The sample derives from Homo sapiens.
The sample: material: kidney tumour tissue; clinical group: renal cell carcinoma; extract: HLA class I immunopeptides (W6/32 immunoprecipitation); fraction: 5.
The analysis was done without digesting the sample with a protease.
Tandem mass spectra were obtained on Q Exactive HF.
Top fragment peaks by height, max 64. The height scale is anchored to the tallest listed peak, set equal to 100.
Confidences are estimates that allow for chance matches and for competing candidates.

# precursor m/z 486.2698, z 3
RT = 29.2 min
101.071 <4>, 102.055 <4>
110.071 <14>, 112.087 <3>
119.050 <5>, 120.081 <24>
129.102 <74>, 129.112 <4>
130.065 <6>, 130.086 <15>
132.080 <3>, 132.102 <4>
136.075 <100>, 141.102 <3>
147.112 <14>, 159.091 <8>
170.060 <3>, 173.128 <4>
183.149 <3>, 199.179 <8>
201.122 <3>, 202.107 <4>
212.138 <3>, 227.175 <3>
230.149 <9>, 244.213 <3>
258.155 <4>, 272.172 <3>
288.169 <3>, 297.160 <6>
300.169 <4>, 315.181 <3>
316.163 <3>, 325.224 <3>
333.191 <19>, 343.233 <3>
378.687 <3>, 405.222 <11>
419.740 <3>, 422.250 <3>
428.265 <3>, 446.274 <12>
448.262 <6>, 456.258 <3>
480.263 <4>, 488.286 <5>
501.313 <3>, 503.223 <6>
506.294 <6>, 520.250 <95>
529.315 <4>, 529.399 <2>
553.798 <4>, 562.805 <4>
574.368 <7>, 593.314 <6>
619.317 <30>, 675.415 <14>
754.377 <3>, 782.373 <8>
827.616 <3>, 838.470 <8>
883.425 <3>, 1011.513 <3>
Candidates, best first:
  RTFDVYTKLWK (prob. 99%)
Molecular formula: C70H105N17O17
Theoretical neutral mass: 1455.7874 Da
Error: +0.1 ppm
Share of listed intensity explained: 81%
Bond coverage: 9 of 10
Organism: Homo sapiens
Ion assignments: 112.087 -> imm(R-NH3), 120.081 -> imm(F), 129.102 -> y1-H2O, 129.112 -> a1, 130.086 -> y1-NH3, 136.075 -> imm(Y), 147.112 -> y1, 159.091 -> imm(W), 212.138 -> int. TK-H2O, 230.149 -> int. TK, 258.155 -> b2, 272.172 -> int. LW-CO, 300.169 -> int. LW, 315.181 -> y2-H2O, 316.163 -> y2-NH3, 325.224 -> int. TKL-H2O, 333.191 -> y2, 343.233 -> int. TKL, 405.222 -> b3, 419.740 -> y6^2+, 428.265 -> y3-H2O, 446.274 -> y3, 480.263 -> p-H2O^3+, 503.223 -> b4-NH3, 506.294 -> int. YTKL, 520.250 -> b4, 553.798 -> b9-H2O^2+, 562.805 -> b9^2+, 574.368 -> y4, 619.317 -> b5, 675.415 -> y5, 782.373 -> b6, 838.470 -> y6, 883.425 -> b7, 1011.513 -> b8